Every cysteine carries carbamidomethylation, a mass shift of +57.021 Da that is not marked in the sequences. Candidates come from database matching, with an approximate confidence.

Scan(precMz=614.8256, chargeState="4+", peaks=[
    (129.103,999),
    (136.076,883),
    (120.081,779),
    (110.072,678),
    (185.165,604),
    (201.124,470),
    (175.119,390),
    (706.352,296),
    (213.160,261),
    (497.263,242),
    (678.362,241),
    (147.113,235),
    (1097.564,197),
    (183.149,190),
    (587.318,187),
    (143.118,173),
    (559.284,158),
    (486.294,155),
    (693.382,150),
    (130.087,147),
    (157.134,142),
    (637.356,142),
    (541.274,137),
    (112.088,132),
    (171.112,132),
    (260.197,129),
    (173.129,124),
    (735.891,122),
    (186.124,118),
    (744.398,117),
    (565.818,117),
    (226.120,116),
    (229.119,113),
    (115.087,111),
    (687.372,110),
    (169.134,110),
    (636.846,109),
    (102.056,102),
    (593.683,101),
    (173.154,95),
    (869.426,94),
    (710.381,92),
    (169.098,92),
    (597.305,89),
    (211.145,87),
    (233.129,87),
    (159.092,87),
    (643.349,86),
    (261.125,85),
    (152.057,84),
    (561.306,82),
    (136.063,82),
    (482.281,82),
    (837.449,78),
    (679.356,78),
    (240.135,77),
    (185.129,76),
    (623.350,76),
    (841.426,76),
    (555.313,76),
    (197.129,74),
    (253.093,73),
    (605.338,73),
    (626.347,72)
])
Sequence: LVVEGKT[Phospho]PVDKIPYVDHPELK
Chance of being right: 90%
Modified residues: phosphorylation on T7
Precursor error: -1.3 ppm
Explained intensity: 39%
Protein: DUF431 domain-containing protein (NCU04317, Q1K721)
Order taken from the database: L1-V2, V3-I12, P13-Y14, V15-D16, P18-E19
Fragment assignments: 147.11 y1 | 260.20 y2 | 486.29 y4 | 623.35 y5 | 837.45 y7 | 1097.56 y9 | 213.16 b2 | 129.10 y1-H2O | 130.09 y1-NH3 | 605.34 y5-H2O | 185.17 a2 | 102.06 immonium E | 110.07 immonium H | 136.08 immonium Y

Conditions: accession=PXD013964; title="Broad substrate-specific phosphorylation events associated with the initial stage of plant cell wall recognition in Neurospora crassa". Derived from Neurospora crassa. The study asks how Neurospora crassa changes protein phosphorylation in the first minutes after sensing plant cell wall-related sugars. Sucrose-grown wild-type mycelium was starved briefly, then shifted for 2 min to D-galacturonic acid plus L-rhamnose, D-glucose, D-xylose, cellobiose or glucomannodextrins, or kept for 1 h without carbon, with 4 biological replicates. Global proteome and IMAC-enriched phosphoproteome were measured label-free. The digest was prepared with trypsin. Instrument: Q Exactive.